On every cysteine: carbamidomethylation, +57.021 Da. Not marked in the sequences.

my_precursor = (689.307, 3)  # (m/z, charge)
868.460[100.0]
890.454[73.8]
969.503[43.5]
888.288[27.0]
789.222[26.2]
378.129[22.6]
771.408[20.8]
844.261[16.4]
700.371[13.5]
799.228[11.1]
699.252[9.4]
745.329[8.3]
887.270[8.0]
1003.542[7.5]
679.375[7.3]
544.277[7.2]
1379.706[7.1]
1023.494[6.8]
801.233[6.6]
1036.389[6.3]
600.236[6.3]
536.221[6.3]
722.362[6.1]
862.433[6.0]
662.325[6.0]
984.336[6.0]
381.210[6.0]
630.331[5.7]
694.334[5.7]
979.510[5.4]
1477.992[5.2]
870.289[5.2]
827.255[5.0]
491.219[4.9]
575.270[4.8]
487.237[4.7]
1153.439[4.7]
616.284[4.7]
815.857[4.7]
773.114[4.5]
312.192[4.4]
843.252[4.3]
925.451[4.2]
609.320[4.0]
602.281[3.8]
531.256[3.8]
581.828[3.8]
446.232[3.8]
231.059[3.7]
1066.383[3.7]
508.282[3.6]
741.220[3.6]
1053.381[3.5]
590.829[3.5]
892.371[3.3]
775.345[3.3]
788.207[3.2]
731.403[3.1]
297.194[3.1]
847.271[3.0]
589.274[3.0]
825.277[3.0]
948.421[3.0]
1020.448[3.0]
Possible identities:
1) MAQTTSDVPITPAGVYSFK and an iron(III) ion in place of three protons (+52.911 Da), position not fixed by the fragments (prob. 0.90)
Protein: Outer membrane protein beta-barrel domain-containing protein (Fjoh_1311, A5FKD0); Location: 109-127; Taxon: Flavobacterium johnsoniae; Neutral mass: 2064.899 Da
Annotation:
381.210: y(3)
544.277: y(4)
700.371: y(6)
771.408: y(7)
868.460: y(8)
969.503: y(9)
788.207: b(7)
887.270: b(8)
984.336: b(9)
312.192: int(PIT)

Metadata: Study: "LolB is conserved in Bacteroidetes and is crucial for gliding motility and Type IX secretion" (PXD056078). The sample under study is from Flavobacterium johnsoniae. The proteins had been digested by trypsin. The mass spectrometer used for acquisition was timsTOF Pro.